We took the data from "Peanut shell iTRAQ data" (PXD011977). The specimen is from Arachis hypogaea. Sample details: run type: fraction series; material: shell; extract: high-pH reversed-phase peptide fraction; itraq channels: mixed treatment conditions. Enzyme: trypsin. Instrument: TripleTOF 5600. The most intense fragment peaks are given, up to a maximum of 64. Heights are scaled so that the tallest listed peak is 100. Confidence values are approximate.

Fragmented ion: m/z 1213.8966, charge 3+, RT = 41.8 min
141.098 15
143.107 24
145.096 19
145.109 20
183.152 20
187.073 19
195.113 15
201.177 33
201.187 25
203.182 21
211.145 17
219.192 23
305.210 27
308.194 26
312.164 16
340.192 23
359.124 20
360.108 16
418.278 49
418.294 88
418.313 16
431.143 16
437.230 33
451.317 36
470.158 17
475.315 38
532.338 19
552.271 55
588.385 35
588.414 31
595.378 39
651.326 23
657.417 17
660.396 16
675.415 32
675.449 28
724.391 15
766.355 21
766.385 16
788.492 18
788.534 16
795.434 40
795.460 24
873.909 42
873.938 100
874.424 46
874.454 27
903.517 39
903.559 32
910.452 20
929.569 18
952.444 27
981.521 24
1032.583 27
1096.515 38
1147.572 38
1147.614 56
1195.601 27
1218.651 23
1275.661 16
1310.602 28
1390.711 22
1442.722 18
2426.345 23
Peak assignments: 451.32 y1 +K(itraq8), 595.38 y3 +GS, 795.46 y5 +AE, 981.52 y7 +AD, 1195.60 y9 +VD, 873.94 y14(2+), 418.29 b1 +(itraq8)-L, 475.32 b2 +G, 588.41 b3 +L, 788.53 b5 +SI, 903.56 b6 +D, 1032.58 b7 +E, 1147.61 b8 +D, 1218.65 b9 +A, 1275.66 b10 +G, 1390.71 b11 +D, 657.42 b4-H2O, 431.14 int. DEDA, 305.21 whole tag
Peptide call: (itraq8)-LGLSIDEDAGDADADMPPLEDVDADAEGSK(itraq8)
Reliability: high, 99%
Matched intensity: 36%
Order not shown by the fragments: S4-I5, A12-M16, P17-D21, V22-D23, A24-D25, A26-E27, G28-S29